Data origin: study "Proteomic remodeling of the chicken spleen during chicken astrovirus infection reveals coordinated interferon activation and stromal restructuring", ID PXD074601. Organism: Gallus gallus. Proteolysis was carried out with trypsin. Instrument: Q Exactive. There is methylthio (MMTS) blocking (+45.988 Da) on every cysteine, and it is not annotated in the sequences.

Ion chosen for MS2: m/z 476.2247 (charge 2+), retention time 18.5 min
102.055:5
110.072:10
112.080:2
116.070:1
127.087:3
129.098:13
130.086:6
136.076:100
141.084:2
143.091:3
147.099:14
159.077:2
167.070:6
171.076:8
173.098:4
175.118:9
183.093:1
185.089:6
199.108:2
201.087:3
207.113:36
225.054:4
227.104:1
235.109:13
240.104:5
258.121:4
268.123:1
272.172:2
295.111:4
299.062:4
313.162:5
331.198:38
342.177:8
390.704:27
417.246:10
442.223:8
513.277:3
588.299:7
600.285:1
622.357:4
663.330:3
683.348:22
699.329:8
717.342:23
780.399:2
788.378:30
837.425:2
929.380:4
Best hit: YAEQEPSK, confident
Molecular formula: C41H62N10O16; Theoretical neutral mass: 950.4345 Da; Error: +0.3 ppm; Intensity explained: 57%; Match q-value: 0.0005; Observed mass: 950.435 Da; Order not fixed by the main ion series: Q4-E5, P6-K8
Annotated peaks: 102.055 (imm E); 130.086 (y1-NH3); 136.076 (imm Y); 199.108 (int. EP-CO); 201.087 (int. AE); 207.113 (a2); 227.104 (int. EP); 235.109 (b2); 331.198 (y3); 588.299 (y5); 699.329 (y6-H2O); 717.342 (y6); 788.378 (y7)